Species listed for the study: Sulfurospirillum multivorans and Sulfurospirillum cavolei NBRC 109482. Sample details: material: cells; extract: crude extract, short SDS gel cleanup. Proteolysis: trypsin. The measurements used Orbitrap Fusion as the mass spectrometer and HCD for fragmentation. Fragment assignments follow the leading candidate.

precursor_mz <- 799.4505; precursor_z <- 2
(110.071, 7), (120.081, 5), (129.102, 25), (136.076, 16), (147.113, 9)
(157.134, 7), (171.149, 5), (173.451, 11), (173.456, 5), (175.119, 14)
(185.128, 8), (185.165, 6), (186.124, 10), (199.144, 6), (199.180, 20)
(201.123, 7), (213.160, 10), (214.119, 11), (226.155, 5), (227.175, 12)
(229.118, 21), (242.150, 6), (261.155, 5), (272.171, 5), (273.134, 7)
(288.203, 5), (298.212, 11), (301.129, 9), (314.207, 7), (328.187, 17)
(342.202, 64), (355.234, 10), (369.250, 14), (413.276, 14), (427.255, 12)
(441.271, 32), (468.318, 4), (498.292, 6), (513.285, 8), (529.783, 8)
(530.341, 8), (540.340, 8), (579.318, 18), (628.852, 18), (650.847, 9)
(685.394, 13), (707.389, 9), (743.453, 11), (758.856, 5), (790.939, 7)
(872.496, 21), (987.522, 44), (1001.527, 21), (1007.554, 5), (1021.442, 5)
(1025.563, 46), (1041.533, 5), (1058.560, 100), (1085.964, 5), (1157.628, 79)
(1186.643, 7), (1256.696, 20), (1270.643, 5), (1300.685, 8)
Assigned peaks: 175.119 = y1; 1001.527 = y9; 1186.643 = y11; 1300.685 = y12; 650.847 = y12 2+; 707.389 = y13 2+; 185.128 = b2; 298.212 = b3; 157.134 = a2; 790.939 = p-NH3 2+
Proposed peptide: AIINGKGDELIEVAR
Probability: 85%
Runners-up: none of these - 15%
Modified residues: none; Elemental formula: C69H120N20O23; Calculated monoisotopic mass: 1596.8835 Da; Intensity explained: 11%; Cleavages seen: 5 of 14; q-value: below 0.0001; Organism: Sulfurospirillum multivorans; Order not fixed by the main ion series: A1-I2, G5-K6, G7-A14